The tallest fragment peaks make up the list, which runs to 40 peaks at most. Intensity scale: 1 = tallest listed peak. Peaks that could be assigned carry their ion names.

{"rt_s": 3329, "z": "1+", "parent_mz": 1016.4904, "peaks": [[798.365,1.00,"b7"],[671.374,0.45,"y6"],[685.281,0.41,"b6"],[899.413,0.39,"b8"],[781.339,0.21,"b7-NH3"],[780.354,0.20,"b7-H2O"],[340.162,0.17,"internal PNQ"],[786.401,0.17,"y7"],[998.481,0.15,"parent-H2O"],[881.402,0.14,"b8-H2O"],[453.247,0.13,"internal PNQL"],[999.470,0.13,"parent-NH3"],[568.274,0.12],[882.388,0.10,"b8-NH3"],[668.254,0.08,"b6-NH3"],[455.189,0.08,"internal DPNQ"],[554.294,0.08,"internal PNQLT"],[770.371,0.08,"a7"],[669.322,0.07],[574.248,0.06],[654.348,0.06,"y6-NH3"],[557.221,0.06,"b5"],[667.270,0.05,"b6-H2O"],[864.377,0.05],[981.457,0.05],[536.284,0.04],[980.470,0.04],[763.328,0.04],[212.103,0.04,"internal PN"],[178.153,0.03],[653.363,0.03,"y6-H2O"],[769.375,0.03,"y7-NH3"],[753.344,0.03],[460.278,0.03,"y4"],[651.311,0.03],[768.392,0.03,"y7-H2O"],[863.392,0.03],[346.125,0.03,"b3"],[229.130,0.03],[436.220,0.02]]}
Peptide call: TEDPNQLTV
Assignment confidence: almost certain, 99%
Formula: C42H69N11O18
Monoisotopic mass: 1015.4822 Da
Precursor error: +0.9 ppm
Intensity explained: 87%
Cleavages seen: 6 of 8
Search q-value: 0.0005
Source protein: Nuclear factor erythroid 2-related factor 2 (NFE2L2, Q16236)
Observed mass: 1015.483 Da
Order not fixed by the main ion series: T1-E2, P4-N5

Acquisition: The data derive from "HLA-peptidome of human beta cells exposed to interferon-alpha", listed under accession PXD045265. Material from Homo sapiens was analysed. Sample conditions: strain: ECN90 beta-cell line; material: pancreatic beta cells; treatment: interferon-alpha; fraction: odd HPLC fractions pool. Digestion enzyme: none used. Source instrument: Q Exactive HF.